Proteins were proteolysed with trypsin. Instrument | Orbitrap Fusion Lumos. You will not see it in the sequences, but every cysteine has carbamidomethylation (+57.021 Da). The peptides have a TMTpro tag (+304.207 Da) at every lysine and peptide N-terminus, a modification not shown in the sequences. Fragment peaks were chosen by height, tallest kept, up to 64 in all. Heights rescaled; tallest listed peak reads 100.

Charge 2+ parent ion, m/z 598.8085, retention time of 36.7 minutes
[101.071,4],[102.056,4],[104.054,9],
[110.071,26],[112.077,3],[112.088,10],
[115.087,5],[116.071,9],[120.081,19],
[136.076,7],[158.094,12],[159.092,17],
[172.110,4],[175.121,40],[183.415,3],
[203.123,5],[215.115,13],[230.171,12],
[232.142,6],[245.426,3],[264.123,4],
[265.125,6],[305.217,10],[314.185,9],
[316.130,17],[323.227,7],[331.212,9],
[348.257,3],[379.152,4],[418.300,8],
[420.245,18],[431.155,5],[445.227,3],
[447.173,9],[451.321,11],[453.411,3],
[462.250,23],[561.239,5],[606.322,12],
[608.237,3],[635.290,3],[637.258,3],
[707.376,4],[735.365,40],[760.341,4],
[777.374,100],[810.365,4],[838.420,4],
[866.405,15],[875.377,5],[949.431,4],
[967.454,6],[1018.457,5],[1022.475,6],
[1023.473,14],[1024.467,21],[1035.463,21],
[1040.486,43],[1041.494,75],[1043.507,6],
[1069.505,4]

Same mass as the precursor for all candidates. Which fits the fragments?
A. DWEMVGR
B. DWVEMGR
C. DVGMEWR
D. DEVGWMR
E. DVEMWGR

Choice A, DWEMVGR.

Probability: 99%
Interpreted peaks: 175.121 = y1 | 232.142 = y2 | 331.212 = y3 | 462.250 = y4 | 777.374 = y6 | 420.245 = b1 | 606.322 = b2 | 735.365 = b3 | 866.405 = b4 | 158.094 = y1-NH3 | 215.115 = y2-NH3 | 314.185 = y3-NH3 | 445.227 = y4-NH3 | 760.341 = y6-NH3 | 707.376 = a3 | 316.130 = int WE | 447.173 = int WEM | 102.056 = imm E | 104.054 = imm M | 112.088 = imm R-NH3 | 159.092 = imm W | 305.217 = tag ion